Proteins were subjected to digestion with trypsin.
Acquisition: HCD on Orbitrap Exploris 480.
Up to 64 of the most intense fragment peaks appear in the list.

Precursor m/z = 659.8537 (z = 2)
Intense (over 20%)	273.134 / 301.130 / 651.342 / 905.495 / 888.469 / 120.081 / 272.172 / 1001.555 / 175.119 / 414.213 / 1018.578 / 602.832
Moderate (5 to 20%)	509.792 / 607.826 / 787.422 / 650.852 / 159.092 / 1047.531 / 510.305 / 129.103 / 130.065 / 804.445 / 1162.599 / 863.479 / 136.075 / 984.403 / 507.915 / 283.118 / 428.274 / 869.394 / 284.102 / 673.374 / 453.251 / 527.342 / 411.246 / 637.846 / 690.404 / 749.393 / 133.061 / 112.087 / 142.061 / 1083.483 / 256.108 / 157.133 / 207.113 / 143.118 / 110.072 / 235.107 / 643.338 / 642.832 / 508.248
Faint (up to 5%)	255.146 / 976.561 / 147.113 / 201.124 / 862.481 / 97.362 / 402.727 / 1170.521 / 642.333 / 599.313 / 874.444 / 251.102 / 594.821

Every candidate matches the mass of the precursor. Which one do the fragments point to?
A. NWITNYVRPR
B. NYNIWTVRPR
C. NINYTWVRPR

A
Counting the matched b and y ions gives 15 for A, 6 for B and 6 for C.

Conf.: secure, 99%
Fragment assignments: imm R-17 112.087, imm Y 136.075, imm W 159.092, y1 175.119, y2-17 255.146, y2 272.172, a2 273.134, b2-18 283.118, b2-17 284.102, b2 301.130, y6^2 402.727, y3-17 411.246, b3 414.213, y3 428.274, y7^2 453.251, y8^2 509.792, y4 527.342, y9^2 602.832, precursor-18^2 650.852, precursor-17^2 651.342, y5-17 673.374, y5 690.404, y6-17 787.422, y6 804.445, y7-17 888.469, y7 905.495, y8-17 1001.555, y8 1018.578, b8 1047.531